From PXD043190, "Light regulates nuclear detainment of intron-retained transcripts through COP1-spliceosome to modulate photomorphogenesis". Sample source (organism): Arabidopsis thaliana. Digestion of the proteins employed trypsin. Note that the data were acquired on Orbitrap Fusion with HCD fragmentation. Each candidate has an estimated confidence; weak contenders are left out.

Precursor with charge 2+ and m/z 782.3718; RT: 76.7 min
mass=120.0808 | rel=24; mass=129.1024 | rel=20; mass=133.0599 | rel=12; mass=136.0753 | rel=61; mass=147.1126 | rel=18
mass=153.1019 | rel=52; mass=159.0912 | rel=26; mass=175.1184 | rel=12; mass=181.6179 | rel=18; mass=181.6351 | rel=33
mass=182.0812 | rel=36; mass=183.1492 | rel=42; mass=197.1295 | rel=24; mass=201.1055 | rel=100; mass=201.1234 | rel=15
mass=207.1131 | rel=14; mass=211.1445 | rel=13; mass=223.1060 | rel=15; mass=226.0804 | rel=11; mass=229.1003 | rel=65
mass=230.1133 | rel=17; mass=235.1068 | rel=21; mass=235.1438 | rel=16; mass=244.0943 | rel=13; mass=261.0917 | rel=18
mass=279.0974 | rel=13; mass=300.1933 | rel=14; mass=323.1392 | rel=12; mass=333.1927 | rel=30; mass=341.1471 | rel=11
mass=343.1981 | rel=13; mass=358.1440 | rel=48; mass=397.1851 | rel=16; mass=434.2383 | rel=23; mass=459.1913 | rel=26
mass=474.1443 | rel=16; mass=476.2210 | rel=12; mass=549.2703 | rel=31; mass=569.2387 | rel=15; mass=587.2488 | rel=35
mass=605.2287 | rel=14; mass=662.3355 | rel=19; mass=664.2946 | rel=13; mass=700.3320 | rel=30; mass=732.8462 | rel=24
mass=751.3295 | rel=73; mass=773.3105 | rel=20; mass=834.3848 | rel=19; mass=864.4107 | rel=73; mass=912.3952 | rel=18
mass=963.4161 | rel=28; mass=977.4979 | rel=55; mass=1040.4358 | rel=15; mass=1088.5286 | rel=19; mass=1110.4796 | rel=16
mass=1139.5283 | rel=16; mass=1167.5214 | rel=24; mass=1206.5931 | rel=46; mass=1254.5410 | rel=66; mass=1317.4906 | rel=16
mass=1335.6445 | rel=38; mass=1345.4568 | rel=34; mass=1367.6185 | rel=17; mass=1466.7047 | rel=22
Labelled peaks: 129.1024 is y1-H2O, 147.1126 is y1, 159.0912 is W immonium, 201.1055 is a2, 201.1234 is internal IS, 229.1003 is b2, 230.1133 is internal TQ, 261.0917 is internal ME, 333.1927 is y2, 343.1981 is internal TQI, 358.1440 is b3, 434.2383 is y3, 459.1913 is b4, 549.2703 is y4, 569.2387 is b5-H2O, 587.2488 is b5, 664.2946 is y5, 700.3320 is b6, 751.3295 is y6, 864.4107 is y7, 977.4979 is y8, 1088.5286 is y9-NH3, 1206.5931 is y10, 1335.6445 is y11, 1466.7047 is y12
Possible peptides: {"PMETQIISDDTWK": 0.99}
PTMs: none | Monoisotopic mass: 1562.7287 Da | Explained intensity: 50% | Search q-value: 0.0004 | Measured neutral mass: 1562.729 Da